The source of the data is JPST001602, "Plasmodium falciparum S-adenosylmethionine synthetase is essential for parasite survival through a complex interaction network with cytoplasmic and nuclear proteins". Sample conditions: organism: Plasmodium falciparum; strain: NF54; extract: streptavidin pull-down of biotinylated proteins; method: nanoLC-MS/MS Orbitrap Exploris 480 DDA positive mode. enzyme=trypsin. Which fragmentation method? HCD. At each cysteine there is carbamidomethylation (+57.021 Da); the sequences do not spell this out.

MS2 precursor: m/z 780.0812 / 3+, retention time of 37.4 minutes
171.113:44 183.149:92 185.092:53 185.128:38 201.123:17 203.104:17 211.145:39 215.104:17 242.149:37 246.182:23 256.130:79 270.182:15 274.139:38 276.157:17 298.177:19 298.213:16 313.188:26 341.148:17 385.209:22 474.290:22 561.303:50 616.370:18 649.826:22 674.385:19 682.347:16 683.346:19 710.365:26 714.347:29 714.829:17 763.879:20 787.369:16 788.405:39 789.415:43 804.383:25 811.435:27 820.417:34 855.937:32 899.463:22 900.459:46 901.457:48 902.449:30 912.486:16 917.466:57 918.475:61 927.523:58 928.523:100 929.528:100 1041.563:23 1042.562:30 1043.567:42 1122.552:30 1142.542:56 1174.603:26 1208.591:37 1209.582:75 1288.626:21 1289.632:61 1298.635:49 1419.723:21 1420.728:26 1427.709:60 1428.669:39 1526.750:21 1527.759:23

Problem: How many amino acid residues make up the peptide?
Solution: Its length is 22 residues.

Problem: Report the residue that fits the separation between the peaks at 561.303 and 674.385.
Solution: Difference 113.082, in line with leucine or isoleucine (L/I) (residue mass 113.084).

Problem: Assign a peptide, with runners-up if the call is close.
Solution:
1. TTALQIALVEGVSDEHIGSLER (almost certain, 99%)

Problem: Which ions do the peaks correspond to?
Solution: 561.303 = y5; 674.385 = y6; 811.435 = y7; 1142.542 = y10; 1298.635 = y12; 649.826 = y12++; 714.347 = y13++; 1526.750 = y14; 763.879 = y14++; 820.417 = y15++; 855.937 = y16++; 912.486 = y17++; 203.104 = b2; 274.139 = b3; 185.092 = b2-H2O; 256.130 = b3-H2O; 298.213 = internal-IAL; 313.188 = internal-ALQ; 1527.759 = y14 M+1
Probable second peptide in the scan: GLVDMNPDQILDVK, 2+, precursor 778.91. Ions: 171.113 = b2; 246.182 = y2; 270.182 = b3; 385.209 = b4; 927.523 = y8; 1041.563 = y9